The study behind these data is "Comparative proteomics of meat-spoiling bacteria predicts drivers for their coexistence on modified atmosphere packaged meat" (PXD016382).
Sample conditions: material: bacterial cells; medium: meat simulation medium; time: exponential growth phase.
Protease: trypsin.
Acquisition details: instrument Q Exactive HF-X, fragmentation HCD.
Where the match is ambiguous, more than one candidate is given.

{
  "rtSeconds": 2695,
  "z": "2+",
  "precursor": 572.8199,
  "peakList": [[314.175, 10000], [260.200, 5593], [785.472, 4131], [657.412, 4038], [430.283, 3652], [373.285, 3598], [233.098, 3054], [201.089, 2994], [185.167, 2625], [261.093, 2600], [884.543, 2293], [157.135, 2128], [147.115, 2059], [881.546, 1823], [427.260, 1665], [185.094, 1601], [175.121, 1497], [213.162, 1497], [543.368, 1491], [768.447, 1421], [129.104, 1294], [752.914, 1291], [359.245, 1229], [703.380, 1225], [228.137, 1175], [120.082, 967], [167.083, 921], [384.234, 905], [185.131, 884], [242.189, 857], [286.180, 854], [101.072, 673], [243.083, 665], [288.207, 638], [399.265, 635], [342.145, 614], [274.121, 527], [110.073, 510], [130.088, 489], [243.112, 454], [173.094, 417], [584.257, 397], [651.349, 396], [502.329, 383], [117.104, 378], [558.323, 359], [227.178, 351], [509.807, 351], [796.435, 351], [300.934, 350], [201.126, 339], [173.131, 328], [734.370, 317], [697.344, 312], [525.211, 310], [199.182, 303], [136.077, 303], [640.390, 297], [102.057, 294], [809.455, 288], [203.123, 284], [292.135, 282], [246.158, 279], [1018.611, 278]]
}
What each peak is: 101.072 immonium Q, 102.057 a1, 175.121 y1, 233.098 a2, 243.083 b2-H2O, 261.093 b2, 288.207 y2, 359.245 y3, 430.283 y4, 543.368 y5, 584.257 b5-H2O, 640.390 y6-NH3, 657.412 y6, 697.344 b6-H2O, 768.447 y7-NH3, 785.472 y7, 884.543 y8
Proposed peptides:
#1 EMVQNIAALR [99%]
Monoisotopic mass: 1143.6070 Da; Intensity explained: 34%; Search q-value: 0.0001; Neutral mass: 1143.625 Da; Residues the ladder does not order: E1-M2
Probably mixed in: VLVSQGDHPLLFHVR (3+, m/z 573.00): 213.162 b2, 399.265 b4, 558.323 y4, 881.546 y7, 1018.611 y8